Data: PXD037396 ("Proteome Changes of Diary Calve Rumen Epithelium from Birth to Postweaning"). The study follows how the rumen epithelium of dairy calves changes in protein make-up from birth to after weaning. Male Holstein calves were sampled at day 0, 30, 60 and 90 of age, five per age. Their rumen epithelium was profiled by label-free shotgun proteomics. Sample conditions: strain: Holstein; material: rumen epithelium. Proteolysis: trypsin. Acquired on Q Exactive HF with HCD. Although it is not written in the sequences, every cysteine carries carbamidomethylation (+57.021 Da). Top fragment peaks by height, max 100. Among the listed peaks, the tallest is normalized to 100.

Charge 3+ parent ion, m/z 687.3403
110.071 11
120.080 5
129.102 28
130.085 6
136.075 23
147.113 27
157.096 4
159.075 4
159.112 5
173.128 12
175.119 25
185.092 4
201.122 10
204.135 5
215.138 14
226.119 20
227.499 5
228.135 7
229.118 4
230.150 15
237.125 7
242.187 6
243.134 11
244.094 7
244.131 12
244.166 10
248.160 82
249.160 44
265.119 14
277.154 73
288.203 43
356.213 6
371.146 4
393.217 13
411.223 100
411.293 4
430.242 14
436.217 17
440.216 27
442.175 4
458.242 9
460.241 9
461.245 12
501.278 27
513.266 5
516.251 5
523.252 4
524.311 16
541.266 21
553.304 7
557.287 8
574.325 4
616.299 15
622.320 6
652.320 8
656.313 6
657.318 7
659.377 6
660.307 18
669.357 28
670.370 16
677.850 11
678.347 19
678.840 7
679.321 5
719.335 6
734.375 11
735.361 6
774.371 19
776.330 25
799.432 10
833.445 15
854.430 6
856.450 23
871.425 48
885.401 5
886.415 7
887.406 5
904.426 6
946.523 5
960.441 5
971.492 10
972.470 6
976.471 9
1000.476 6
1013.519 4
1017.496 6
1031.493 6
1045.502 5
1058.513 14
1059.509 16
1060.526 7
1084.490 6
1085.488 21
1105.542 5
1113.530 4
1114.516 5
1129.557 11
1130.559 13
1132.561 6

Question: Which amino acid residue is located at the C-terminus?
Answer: Arginine, R.

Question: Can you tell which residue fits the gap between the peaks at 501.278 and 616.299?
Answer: The residue matching the gap of 115.021 is aspartate (D), residue mass 115.027.

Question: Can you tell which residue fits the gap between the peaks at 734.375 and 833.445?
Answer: The gap is 99.070, which matches valine (V), residue mass 99.068.

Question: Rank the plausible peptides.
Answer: YIKDDVVLNEPSADAPASR
Confidence: 90%

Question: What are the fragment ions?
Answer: 277.154 = b2 | 871.425 = y9 | 249.160 = a2 | 501.278 = y5 | 175.119 = y1 | 136.075 = imm. Y | 774.371 = y8 | 678.347 = b12-H2O++ | 436.217 = y9++ | 616.299 = y6 | 833.445 = b7 | 430.242 = y4 | 734.375 = b6 | 678.840 = b12-NH3++ | 1000.476 = y10 | 1114.516 = y11 | 946.523 = b8

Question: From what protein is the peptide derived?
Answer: Integral membrane protein 2 (ITM2B, F1N026), residues 93 to 111.

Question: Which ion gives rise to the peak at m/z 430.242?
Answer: The peak at m/z 430.242 is the ion y4, which here means the last 4 residues (PASR), charge 1+.

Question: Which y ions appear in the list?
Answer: y1, y4, y5, y6, y8, y9, y10 and y11.

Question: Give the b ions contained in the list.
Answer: b2, b6, b7 and b8.